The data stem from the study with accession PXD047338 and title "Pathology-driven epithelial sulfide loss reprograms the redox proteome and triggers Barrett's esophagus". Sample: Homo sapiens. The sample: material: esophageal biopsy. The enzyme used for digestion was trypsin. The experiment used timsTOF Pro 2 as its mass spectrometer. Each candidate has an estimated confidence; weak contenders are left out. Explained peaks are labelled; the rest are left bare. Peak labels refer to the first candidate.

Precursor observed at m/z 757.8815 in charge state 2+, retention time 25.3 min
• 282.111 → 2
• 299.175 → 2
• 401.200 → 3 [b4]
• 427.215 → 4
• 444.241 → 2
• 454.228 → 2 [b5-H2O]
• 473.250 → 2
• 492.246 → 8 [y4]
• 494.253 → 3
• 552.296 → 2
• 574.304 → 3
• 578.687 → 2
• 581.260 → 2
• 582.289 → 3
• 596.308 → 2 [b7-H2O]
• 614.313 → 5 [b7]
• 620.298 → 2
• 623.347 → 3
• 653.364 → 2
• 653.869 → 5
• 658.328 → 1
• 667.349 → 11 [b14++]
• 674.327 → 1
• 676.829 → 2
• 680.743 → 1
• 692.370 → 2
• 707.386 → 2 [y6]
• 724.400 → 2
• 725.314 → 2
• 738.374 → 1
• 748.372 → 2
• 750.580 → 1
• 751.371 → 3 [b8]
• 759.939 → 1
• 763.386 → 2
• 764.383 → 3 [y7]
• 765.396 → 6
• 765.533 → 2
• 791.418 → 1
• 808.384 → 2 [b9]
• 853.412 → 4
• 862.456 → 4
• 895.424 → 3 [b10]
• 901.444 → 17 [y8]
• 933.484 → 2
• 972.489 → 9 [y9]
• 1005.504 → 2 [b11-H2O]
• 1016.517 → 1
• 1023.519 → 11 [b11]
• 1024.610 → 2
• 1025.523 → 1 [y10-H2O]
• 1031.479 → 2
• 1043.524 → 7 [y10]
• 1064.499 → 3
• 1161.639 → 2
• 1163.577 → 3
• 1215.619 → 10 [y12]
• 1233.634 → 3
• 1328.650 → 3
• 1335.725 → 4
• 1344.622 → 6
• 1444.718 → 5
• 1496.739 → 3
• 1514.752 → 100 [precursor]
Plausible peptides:
1. AVETAAAHGSKPNVY 99%
Molecular formula: C66H103N19O22; Calculated monoisotopic mass: 1513.7525 Da; Precursor mass error: -2.7 ppm; Matched intensity: 64%; Bonds covered: 10 of 14; Taxon: Homo sapiens; Cleavage: one end was not made by the enzyme